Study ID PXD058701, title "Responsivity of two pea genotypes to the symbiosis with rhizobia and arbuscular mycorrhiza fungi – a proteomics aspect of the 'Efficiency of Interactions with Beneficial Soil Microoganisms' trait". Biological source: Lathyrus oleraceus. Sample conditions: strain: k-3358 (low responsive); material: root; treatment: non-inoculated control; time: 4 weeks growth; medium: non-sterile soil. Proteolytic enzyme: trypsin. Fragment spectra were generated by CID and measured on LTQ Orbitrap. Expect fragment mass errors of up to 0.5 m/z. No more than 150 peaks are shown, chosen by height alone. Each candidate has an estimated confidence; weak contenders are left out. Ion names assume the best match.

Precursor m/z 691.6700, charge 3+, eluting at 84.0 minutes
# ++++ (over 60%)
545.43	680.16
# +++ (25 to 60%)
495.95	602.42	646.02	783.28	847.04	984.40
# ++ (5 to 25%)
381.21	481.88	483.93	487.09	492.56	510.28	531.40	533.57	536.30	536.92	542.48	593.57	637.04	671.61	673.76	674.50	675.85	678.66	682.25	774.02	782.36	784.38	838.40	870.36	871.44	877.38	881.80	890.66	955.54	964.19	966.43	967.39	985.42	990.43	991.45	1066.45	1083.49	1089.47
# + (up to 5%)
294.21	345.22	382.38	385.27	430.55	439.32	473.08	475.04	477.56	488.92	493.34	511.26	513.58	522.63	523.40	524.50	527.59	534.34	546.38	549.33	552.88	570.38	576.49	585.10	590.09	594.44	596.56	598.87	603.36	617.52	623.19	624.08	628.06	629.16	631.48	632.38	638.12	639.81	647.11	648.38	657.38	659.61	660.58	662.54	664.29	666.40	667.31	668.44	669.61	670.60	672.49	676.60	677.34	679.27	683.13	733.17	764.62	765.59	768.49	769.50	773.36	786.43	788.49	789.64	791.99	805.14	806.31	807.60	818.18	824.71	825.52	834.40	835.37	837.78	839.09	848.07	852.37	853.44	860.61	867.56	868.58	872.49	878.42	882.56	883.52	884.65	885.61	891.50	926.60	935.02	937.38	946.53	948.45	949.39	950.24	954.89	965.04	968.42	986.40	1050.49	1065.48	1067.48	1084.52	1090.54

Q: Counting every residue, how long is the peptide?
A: Its length is 18 residues.

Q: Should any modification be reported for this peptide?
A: Negative.

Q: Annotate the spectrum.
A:
294.21: y2 +FK
381.21: y3 +S
510.28: y4 +E
783.28: y6 +SW
870.36: y7 +S
984.40: y8 +N
1083.49: y9 +V
542.48: y9++
677.34: b6
806.31: b7 +E
877.38: b8 +A
990.43: b9 +L
495.95: b9++
1089.47: b10 +V
545.43: b10++
602.42: b11++ +N
646.02: b12++ +S
782.36: b14++ +SW
847.04: b15++ +E
890.66: b16++ +S
964.19: b17++ +F
852.37: y7-H2O
966.43: y8-H2O
382.38: y3 13C
511.26: y4 13C
784.38: y6 13C
853.44: y7-H2O 13C
871.44: y7 13C
878.42: b8 13C
985.42: y8 13C
991.45: b9 13C
1084.52: y9 13C
1090.54: b10 13C

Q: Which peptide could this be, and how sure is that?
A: GFTDKQEALVNSSWESFK
ID confidence: secure, 99%

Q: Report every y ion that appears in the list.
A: y2, y3, y4, y6, y7, y8 and y9.

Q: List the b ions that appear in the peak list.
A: b6, b7, b8, b9, b10, b11, b12, b14, b15, b16 and b17.

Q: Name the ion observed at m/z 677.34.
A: Identity of m/z 677.34: b6 - the first 6 residues (GFTDKQ), charge 1+.